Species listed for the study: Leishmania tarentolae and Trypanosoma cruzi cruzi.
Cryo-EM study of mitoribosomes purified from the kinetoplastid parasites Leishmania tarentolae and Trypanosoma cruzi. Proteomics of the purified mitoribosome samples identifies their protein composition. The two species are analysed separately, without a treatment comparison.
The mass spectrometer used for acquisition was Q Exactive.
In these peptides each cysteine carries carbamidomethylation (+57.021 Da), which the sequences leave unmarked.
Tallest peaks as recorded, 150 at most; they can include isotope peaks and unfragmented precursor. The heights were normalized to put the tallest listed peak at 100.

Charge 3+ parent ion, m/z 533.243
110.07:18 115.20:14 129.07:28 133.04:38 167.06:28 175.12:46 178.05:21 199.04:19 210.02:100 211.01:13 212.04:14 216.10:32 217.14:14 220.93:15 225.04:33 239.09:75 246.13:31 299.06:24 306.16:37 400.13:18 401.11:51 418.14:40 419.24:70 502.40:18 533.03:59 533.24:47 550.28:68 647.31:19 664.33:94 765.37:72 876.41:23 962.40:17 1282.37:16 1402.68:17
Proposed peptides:
#1 QECLSSQTNMLMR (confidence 99%)
Modifications: only the fixed ones
Theoretical neutral mass: 1596.7058 Da
Observed mass: 1596.707 Da
Stretches of unproven order: Q1-C3, L4-Q7
Peak assignments: immonium C(cam) = 133.04, y1 = 175.12, internal-SQ = 216.10, y2 = 306.16, b3-H2O = 400.13, b3-NH3 = 401.11, b3 = 418.14, y3 = 419.24, precursor+++ = 533.24, y4 = 550.28, y5 = 664.33, y6 = 765.37, y7-NH3 = 876.41